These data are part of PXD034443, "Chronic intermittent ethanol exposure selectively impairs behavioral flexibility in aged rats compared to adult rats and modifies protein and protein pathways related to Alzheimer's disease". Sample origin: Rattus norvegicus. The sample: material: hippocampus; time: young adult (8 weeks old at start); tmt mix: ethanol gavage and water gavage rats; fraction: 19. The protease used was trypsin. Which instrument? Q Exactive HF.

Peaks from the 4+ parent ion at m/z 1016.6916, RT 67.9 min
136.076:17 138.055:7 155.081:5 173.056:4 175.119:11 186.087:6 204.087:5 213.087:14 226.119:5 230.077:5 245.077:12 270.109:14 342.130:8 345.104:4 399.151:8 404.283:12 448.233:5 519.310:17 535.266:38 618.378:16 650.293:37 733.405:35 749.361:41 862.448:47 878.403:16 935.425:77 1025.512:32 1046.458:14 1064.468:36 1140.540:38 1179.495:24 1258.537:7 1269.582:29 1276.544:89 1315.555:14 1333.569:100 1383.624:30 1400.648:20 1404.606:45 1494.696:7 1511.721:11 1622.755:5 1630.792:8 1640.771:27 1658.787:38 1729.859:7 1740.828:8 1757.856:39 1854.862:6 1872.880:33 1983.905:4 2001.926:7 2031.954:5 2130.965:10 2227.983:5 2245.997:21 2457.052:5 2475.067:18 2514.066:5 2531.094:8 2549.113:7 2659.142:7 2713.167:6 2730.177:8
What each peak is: 175.119 y1, 448.233 y3, 535.266 y4, 650.293 y5, 749.361 y6, 878.403 y7, 935.425 y8, 1064.468 y9, 1179.495 y10, 1276.544 y11, 1333.569 y12, 1404.606 y13, 1511.721 b10, 1658.787 b11, 1757.856 b12, 1872.880 b13, 2001.926 b14, 2130.965 b15, 2245.997 b16, 2475.067 b19, 1046.458 y9-H2O, 1258.537 y11-H2O, 1315.555 y12-H2O, 1494.696 b10-NH3, 1640.771 b11-H2O, 1740.828 b12-NH3, 1854.862 b13-H2O, 1983.905 b14-H2O, 2227.983 b16-H2O, 2457.052 b19-H2O, 2514.066 b20-H2O, 2713.167 b22-H2O, 1630.792 a11, 1729.859 a12, 155.081 internal GP, 173.056 internal DG, 186.087 internal GQ, 213.087 internal PD, 226.119 internal AGP, 230.077 internal DGG, 245.077 internal DE, 270.109 internal GPD, 342.130 internal PDE, 345.104 internal DGGD, 399.151 internal GPDE, 136.076 Imm-Y
Top candidate: VDVDEYDENK[TMTpro]FVDEEDGGDGQAGPDEGEVDSC[Carbamidomethyl]LR
Reliability: 0.99
PTMs: a TMTpro tag on K10 and carbamidomethylation on C32 | Intensity explained: 74% | Cleavages seen: 20 of 33 | Protein match: Actin-related protein 2/3 complex subunit 5 (Arpc5, Q4KLF8) | Protein positions: 14-47 | Organism: Rattus norvegicus